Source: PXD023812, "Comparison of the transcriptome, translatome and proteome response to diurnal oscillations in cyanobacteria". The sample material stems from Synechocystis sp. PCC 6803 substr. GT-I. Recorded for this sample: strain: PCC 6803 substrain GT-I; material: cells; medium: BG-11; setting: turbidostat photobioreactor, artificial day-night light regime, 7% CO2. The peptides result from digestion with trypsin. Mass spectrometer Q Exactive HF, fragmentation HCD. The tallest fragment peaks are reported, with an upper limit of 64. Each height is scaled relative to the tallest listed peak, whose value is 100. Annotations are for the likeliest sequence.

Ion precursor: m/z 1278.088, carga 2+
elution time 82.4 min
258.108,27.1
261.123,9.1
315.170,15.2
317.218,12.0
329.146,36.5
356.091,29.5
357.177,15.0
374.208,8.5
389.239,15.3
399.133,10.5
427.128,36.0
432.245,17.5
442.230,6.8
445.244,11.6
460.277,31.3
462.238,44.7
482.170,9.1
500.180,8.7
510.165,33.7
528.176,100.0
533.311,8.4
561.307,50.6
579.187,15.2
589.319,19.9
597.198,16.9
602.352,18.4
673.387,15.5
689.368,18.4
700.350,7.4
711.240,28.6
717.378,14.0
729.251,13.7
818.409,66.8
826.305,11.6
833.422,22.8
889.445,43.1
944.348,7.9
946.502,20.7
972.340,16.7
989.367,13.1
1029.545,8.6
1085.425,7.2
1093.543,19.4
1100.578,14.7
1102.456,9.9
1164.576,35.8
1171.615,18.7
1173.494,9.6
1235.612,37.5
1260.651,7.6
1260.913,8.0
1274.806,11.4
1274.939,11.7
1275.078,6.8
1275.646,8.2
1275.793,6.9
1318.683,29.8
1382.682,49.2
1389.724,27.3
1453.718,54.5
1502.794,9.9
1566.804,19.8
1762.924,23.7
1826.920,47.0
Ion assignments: {"261.12": "internal PY", "317.22": "y3", "356.09": "b3", "357.18": "internal AGID", "374.21": "internal PYL", "399.13": "a4", "427.13": "b4", "432.25": "y4", "445.24": "internal PYLA", "500.18": "a5", "510.17": "b5-H2O", "528.18": "b5", "597.20": "b6-H2O", "602.35": "y6", "673.39": "y7", "711.24": "b7-H2O", "729.25": "b7", "826.31": "b8", "833.42": "y8", "946.50": "y9", "972.34": "b9-NH3", "989.37": "b9", "1029.55": "y10-CH4SO", "1085.43": "b10-NH3", "1093.54": "y10", "1100.58": "y11-CH4SO", "1102.46": "b10", "1164.58": "y11", "1171.62": "y12-CH4SO", "1173.49": "b11", "1235.61": "y12", "1318.68": "y13-CH4SO", "1382.68": "y13", "1389.72": "y14-CH4SO", "1453.72": "y14", "1566.80": "y15", "1762.92": "y17-CH4SO", "1826.92": "y17"}
Rank 1: C(pyrocam)PDATSNPYLAFAAM(ox)LC(cam)AGIDGIK
Reliability: fair, 70%